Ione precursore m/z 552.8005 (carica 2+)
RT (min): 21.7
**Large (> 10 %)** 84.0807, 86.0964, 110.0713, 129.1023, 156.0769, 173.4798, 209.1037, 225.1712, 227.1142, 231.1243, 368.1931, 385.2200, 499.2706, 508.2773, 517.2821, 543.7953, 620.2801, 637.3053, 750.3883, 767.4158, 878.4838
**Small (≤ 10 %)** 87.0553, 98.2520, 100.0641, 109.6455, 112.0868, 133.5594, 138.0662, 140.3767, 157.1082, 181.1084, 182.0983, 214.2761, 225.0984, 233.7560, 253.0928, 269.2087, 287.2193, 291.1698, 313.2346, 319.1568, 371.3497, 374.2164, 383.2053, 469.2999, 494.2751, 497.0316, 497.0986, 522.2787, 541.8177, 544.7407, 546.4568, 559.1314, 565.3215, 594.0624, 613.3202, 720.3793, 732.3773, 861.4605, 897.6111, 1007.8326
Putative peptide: RLDHDLKHA
Confidence in the match: high
Modified residues: none
Monoisotopic mass: 1103.5836 Da
Precursor mass error: +2.6 ppm
Matched intensity: 67%
Order taken from the database: R1-D3
Peak annotations:
227.1142: y2
110.0713: Imm-H
878.4838: b7
499.2706: b8-H2O²⁺
637.3053: b5
385.2200: b3
84.0807: Imm-K-NH3
620.2801: b5-NH3
750.3883: b6
209.1037: y2-H2O
368.1931: b3-NH3
508.2773: b8²⁺
543.7953: prec-H2O²⁺
86.0964: Imm-L/I
720.3793: y6
861.4605: b7-NH3
522.2787: b4
494.2751: int HDLK
112.0868: Imm-R-NH3
253.0928: int DH
732.3773: b6-H2O
225.0984: int DH-CO
319.1568: b5²⁺

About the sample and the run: The sample under study is from Homo sapiens. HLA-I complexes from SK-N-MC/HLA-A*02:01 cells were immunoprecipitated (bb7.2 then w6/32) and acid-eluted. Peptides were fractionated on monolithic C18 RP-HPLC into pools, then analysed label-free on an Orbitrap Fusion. The sample: run type: fraction series; strain: SK-N-MC expressing HLA-A*02:01; material: cells; health: Ewing sarcoma; treatment: interferon gamma; dose: 100 IU/mL; time: 24 h; extract: HLA class I peptides (bb7.2 immunoprecipitation); fraction: 10. Prep note: protease digestion skipped. Instrument and fragmentation method: Orbitrap Fusion, HCD.